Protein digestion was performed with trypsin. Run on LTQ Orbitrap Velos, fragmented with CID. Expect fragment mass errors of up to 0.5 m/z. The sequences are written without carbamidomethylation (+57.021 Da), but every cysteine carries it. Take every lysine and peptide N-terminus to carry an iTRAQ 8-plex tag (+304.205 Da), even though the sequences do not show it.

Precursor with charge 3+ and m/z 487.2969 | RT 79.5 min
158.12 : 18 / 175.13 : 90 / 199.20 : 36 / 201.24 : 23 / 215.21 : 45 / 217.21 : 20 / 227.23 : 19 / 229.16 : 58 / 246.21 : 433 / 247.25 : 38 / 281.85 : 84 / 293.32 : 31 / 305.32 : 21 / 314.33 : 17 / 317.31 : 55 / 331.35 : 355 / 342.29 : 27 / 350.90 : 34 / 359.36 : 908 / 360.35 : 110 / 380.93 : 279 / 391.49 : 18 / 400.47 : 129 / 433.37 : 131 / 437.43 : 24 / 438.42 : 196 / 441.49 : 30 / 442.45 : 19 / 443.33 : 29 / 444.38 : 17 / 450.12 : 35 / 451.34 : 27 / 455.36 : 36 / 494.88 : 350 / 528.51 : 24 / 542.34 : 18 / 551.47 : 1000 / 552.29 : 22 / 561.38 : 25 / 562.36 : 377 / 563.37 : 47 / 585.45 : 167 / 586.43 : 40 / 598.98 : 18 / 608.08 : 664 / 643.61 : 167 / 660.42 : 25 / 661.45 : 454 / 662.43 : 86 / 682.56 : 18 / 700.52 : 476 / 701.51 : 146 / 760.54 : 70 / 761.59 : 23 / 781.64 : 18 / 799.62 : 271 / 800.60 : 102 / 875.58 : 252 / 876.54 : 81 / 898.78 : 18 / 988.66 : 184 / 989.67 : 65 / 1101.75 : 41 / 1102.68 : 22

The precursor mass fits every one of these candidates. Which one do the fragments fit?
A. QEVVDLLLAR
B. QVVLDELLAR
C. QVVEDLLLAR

Best fit: A
The b and y ions that match come to 18 for A, 6 for B and 12 for C.

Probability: 0.99
Peak annotations:
  175.13 y(1)
  229.16 y(2)-NH3
  246.21 y(2)
  281.85 b(2)²⁺
  293.32 y(5)²⁺
  331.35 b(3)²⁺
  350.90 y(6)²⁺
  359.36 y(3)
  360.35 y(3) M+1
  380.93 b(4)²⁺
  400.47 y(7)²⁺
  433.37 b(1)
  438.42 b(5)²⁺
  450.12 y(8)²⁺
  455.36 y(4)-NH3
  494.88 b(6)²⁺
  551.47 b(7)²⁺
  562.36 b(2)
  563.37 b(2) M+1
  585.45 y(5)
  586.43 y(5) M+1
  608.08 b(8)²⁺
  643.61 b(9)²⁺
  661.45 b(3)
  662.43 b(3) M+1
  700.52 y(6)
  701.51 y(6) M+1
  760.54 b(4)
  761.59 b(4) M+1
  799.62 y(7)
  800.60 y(7) M+1
  875.58 b(5)
  876.54 b(5) M+1
  988.66 b(6)
  989.67 b(6) M+1
  1101.75 b(7)
  1102.68 b(7) M+1